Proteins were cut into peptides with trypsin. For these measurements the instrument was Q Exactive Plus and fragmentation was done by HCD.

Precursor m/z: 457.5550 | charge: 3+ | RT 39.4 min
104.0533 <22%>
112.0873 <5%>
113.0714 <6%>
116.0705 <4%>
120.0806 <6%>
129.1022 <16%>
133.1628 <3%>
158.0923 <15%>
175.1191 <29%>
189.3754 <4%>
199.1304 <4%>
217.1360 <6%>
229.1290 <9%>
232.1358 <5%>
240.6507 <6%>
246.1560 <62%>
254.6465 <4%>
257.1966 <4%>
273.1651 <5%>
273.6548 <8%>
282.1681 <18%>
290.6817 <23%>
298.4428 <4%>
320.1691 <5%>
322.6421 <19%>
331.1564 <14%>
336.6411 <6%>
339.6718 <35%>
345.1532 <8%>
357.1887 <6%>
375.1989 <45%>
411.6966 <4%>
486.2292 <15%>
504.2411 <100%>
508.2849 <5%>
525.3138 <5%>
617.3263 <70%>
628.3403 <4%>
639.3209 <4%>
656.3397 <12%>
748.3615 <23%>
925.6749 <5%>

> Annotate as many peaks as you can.
175.1191: y1 +R, 246.1560: y2 +A, 375.1989: y3 +E, 504.2411: y4 +E, 617.3263: y5 +L, 748.3615: y6 +M, 257.1966: b2 +KK, 129.1022: b2 2+, 158.0923: y1-NH3, 229.1290: y2-NH3, 357.1887: y3-H2O, 486.2292: y4-H2O, 199.1304: b4-H3PO4 2+, 525.3138: b5-H3PO4, 104.0533: imm. M, 112.0873: imm. R-NH3

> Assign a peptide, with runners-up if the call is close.
1) KKS(ph)AQMLEEAR, confident

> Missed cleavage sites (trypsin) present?
2, located after K1 and K2.

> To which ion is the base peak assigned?
m/z 504.2411 is labelled y4, which refers to the last 4 residues (EEAR), charge 1+.